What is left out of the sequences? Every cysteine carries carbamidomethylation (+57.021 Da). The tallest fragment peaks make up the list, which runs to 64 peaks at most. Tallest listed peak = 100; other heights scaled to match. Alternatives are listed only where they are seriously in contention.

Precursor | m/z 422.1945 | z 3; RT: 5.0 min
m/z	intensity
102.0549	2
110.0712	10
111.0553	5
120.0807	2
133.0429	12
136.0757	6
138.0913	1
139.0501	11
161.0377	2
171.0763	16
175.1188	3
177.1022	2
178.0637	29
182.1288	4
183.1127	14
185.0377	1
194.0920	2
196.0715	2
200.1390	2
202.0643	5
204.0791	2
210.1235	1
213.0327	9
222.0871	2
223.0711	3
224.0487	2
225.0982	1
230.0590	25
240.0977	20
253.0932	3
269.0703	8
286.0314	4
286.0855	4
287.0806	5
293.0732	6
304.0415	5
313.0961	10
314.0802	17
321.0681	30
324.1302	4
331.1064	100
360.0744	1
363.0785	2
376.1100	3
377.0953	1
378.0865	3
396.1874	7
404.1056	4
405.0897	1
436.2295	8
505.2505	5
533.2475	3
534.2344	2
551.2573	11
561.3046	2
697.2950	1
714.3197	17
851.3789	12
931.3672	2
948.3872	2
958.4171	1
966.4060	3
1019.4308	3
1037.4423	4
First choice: QVADHYDNFR
P(correct): 0.99
Modifications: none
Theoretical neutral mass: 1263.5632 Da
Explained intensity: 21%
Cleavages seen: 7 of 9
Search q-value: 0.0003
What each peak is: y1 = 175.12 | y3 = 436.23 | y6 = 851.38 | y7 = 966.41 | y8 = 1037.44 | b5 = 551.26 | b6 = 714.32 | y7-H2O = 948.39 | y8-H2O = 1019.43 | b2-H2O = 210.12 | b4-H2O = 396.19 | b5-H2O = 533.25 | b5-NH3 = 534.23 | b6-NH3 = 697.30 | a2 = 200.14 | int(ADH) = 324.13 | imm. H = 110.07 | imm. F = 120.08 | imm. Y = 136.08

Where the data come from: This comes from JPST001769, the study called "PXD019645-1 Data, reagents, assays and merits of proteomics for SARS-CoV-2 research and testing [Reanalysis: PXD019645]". Proteolysis: trypsin. Analysis was carried out on Orbitrap Fusion Lumos.